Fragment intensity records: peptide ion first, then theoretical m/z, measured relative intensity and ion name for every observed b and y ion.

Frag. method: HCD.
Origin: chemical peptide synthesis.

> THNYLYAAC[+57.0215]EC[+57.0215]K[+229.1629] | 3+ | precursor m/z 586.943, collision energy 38
```text
239.114; 260 = b2
268.657; 110 = y2++
315.156; 10 = b5++
333.178; 10 = y3++
353.157; 220 = b3
376.276; 880 = y1
396.687; 10 = b6++
413.193; 80 = y4++
432.206; 20 = b7++
516.220; 260 = b4
536.306; 1000 = y2
629.304; 330 = b5
665.349; 560 = y3
792.367; 200 = b6
825.380; 210 = y4
863.405; 160 = b7
896.417; 70 = y5
934.442; 60 = b8
967.454; 30 = y6
```

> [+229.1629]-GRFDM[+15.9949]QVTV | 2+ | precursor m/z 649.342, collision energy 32
```text
118.086; 30 = y1
219.134; 380 = y2
318.202; 20 = y3
353.198; 1000 = b4++
426.715; 150 = b5++
443.293; 30 = b2
446.261; 30 = y4
490.745; 390 = b6++
540.279; 610 = b7++
590.803; 490 = b8++
593.296; 50 = y5
705.388; 280 = b4
852.424; 10 = b5
980.482; 30 = b6
1079.551; 80 = b7
```

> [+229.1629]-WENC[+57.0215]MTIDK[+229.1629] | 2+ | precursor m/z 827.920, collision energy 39
```text
376.276; 1000 = y1
416.250; 290 = b1
491.303; 260 = y2
545.292; 360 = b2
604.387; 120 = y3
659.335; 180 = b3
705.434; 180 = y4
819.366; 280 = b4
836.475; 140 = y5
950.406; 160 = b5
1051.454; 120 = b6
1110.548; 70 = y7
1279.565; 150 = b8
```

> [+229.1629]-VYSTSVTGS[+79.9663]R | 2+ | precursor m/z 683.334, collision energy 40
```text
175.119; 340 = y1
329.239; 1000 = b1
492.302; 360 = b2
579.334; 280 = b3
680.382; 290 = b4
767.414; 690 = b5
866.482; 220 = b6
967.530; 100 = b7
```